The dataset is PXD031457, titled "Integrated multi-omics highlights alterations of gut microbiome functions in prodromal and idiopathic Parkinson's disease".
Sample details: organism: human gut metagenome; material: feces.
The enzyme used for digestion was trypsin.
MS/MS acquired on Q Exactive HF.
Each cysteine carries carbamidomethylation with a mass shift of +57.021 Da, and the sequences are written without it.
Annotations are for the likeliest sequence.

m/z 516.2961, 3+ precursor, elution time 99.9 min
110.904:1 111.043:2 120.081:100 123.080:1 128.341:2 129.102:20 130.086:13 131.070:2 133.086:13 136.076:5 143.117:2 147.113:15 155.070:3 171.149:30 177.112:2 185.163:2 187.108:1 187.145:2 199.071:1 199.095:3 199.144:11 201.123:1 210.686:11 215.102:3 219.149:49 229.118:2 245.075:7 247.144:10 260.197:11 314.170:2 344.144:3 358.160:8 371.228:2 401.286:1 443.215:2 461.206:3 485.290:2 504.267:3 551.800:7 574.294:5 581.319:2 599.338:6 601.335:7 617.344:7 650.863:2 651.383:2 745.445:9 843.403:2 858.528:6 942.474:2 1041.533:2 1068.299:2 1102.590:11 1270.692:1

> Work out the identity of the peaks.
147.11 y(1) | 260.20 y(2) | 504.27 y(4) | 617.34 y(5) | 745.45 y(6) | 858.53 y(7) | 1102.59 y(9) | 551.80 y(9)++ | 601.34 y(10)++ | 650.86 y(11)++ | 247.14 b(2) | 129.10 y(1)-H2O | 130.09 y(1)-NH3 | 371.23 y(3)-H2O | 599.34 y(5)-H2O | 485.29 y(8)-H2O++ | 219.15 a(2) | 171.15 int VV-CO | 187.11 int VD-CO | 199.14 int VV | 201.12 int LD-CO | 215.10 int VD | 229.12 int LD | 245.08 int DE | 314.17 int VVD | 344.14 int VDE | 358.16 int DEL | 443.22 int VVDE | 120.08 immonium F

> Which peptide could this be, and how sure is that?
FVVVDELKLDEIK - confident, 99%

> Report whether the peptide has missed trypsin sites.
1 (after K8).

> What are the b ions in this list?
b2.